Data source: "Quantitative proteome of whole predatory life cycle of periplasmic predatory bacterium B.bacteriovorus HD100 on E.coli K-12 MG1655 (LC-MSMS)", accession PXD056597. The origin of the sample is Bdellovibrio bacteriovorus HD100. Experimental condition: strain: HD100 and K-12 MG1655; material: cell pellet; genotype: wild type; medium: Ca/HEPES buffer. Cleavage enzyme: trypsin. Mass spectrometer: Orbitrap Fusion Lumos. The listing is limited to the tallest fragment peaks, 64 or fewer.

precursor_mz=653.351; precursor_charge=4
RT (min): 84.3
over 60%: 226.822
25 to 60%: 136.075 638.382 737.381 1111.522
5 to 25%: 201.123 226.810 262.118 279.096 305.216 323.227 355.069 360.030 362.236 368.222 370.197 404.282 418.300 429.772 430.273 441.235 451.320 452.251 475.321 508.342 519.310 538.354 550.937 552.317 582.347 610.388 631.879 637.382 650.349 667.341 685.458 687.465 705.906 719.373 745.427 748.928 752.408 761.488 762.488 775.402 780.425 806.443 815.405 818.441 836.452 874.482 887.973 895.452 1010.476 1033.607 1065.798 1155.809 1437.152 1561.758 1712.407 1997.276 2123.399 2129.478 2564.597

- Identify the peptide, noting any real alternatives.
  * (tmtpro)-VDMSVYDSFVNQISNRK(tmtpro), probability 99%

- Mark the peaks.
  136.075  imm(Y)
305.216  cleaved tag
404.282  b(1)
451.320  y(1)
519.310  b(2)
582.347  y(7)^2+
631.879  y(8)^2+
650.349  b(3)
719.373  b(4)-H2O
737.381  b(4)
748.928  y(10)^2+
806.443  y(11)^2+
818.441  b(5)-H2O
836.452  b(5)
887.973  y(12)^2+
1561.758  b(11)

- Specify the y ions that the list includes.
  y1, y7, y8, y10, y11 and y12.